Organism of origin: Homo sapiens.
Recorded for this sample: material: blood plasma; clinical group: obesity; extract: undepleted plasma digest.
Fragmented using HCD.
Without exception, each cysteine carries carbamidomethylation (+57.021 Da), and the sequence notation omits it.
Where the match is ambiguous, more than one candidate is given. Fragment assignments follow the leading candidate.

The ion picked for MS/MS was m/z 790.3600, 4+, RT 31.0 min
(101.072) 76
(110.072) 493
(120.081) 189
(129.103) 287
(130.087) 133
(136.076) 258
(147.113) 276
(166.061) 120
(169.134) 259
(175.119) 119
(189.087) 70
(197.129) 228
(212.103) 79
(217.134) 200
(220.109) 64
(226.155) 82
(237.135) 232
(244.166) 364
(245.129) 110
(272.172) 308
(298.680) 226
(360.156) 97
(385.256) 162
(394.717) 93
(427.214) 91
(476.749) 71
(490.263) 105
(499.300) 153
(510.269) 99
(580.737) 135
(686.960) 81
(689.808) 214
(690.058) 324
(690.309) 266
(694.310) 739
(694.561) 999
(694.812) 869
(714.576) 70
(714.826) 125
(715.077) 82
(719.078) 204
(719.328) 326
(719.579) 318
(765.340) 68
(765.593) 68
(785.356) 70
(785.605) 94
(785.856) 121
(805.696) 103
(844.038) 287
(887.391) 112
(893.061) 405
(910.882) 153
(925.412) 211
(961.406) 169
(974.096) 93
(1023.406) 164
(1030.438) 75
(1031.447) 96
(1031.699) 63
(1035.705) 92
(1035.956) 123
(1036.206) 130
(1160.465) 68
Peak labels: {"y(1)": 147.113, "y(5)": 490.263, "y(10)": 1023.406, "y(11)": 1160.465, "y(11)^2+": 580.737, "y(18)^2+": 910.882, "y(19)^2+": 961.406, "y(20)^3+": 686.960, "y(24)^3+": 805.696, "y(25)^3+": 844.038, "y(26)^3+": 893.061, "y(27)^3+": 925.412, "y(27)^4+": 694.310, "y(28)^4+": 719.078, "y(1)-H2O": 129.103, "y(1)-NH3": 130.087, "precursor-H2O^4+": 785.856, "int PFD": 360.156, "immonium Q": 101.072, "immonium H": 110.072, "immonium F": 120.081, "y(27)^4+ iso1": 694.561, "y(27)^4+ iso2": 694.812, "y(28)^4+ iso1": 719.328, "y(28)^4+ iso2": 719.579}
Interpretation: ERVPFDAATLHTSTAMAAQHGMDDDGTGQK
Est. probability: 90%
Modified residues: none; Bonds covered: 12 of 29; Source protein: Gelsolin (GSN, P06396); Position in protein: 418-447; Species: Homo sapiens; Precursor neutral mass: 3157.411 Da